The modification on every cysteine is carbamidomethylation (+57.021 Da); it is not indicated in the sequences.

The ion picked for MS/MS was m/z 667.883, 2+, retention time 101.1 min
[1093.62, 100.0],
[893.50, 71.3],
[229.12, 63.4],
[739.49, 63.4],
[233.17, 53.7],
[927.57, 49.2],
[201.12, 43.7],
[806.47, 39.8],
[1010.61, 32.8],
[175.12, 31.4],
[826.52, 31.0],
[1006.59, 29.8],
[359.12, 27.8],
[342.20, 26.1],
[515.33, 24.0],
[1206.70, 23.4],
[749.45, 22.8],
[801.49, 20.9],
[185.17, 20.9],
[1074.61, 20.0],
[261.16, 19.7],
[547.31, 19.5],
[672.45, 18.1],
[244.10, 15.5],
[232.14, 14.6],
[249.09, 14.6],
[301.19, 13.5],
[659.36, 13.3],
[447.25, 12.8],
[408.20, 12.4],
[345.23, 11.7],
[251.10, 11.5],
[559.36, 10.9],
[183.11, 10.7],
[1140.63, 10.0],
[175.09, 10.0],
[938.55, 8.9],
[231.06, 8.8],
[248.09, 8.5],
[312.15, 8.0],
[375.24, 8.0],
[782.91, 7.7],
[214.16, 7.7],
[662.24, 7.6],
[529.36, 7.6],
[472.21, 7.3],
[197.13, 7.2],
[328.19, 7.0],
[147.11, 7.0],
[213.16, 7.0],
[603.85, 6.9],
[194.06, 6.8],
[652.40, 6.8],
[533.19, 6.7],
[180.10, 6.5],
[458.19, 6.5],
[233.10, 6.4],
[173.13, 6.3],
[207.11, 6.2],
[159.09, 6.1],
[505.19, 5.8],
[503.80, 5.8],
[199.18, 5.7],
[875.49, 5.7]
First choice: FIM(+15.99)TSPIQILR, firm
Modifications: oxidation on M3
Chemical formula: C61H103N15O16S
Explained intensity: 27%
Bond coverage: 5 of 10
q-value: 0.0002
Order not fixed by the main ion series: F1-I2, P6-L10
Marked peaks:
[1093.62, 100.0] unknown,
[893.50, 71.3] unknown,
[229.12, 63.4] unknown,
[739.49, 63.4] y6,
[233.17, 53.7] a2,
[927.57, 49.2] y8,
[201.12, 43.7] unknown,
[806.47, 39.8] unknown,
[1010.61, 32.8] y9-CH4SO,
[175.12, 31.4] y1,
[826.52, 31.0] y7,
[1006.59, 29.8] unknown,
[359.12, 27.8] unknown,
[342.20, 26.1] unknown,
[515.33, 24.0] unknown,
[1206.70, 23.4] unknown,
[749.45, 22.8] unknown,
[801.49, 20.9] unknown,
[185.17, 20.9] unknown,
[1074.61, 20.0] y9,
[261.16, 19.7] b2,
[547.31, 19.5] unknown,
[672.45, 18.1] unknown,
[244.10, 15.5] unknown,
[232.14, 14.6] unknown,
[249.09, 14.6] unknown,
[301.19, 13.5] unknown,
[659.36, 13.3] precursor-NH3(2+),
[447.25, 12.8] unknown,
[408.20, 12.4] b3,
[345.23, 11.7] unknown,
[251.10, 11.5] unknown,
[559.36, 10.9] unknown,
[183.11, 10.7] unknown,
[1140.63, 10.0] unknown,
[175.09, 10.0] unknown,
[938.55, 8.9] unknown,
[231.06, 8.8] unknown,
[248.09, 8.5] unknown,
[312.15, 8.0] unknown,
[375.24, 8.0] unknown,
[782.91, 7.7] unknown,
[214.16, 7.7] unknown,
[662.24, 7.6] unknown,
[529.36, 7.6] unknown,
[472.21, 7.3] unknown,
[197.13, 7.2] unknown,
[328.19, 7.0] unknown,
[147.11, 7.0] unknown,
[213.16, 7.0] unknown,
[603.85, 6.9] unknown,
[194.06, 6.8] unknown,
[652.40, 6.8] unknown,
[533.19, 6.7] unknown,
[180.10, 6.5] unknown,
[458.19, 6.5] unknown,
[233.10, 6.4] unknown,
[173.13, 6.3] unknown,
[207.11, 6.2] unknown,
[159.09, 6.1] unknown,
[505.19, 5.8] unknown,
[503.80, 5.8] unknown,
[199.18, 5.7] unknown,
[875.49, 5.7] unknown

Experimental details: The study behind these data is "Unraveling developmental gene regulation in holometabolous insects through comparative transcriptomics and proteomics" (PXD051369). Species of origin: Bombyx mori. Conditions of this sample: material: whole animal; time: egg, freshly laid (white); stage: egg. The protease used was trypsin. Instrument used: Orbitrap Exploris 480. Fragmentation used: HCD.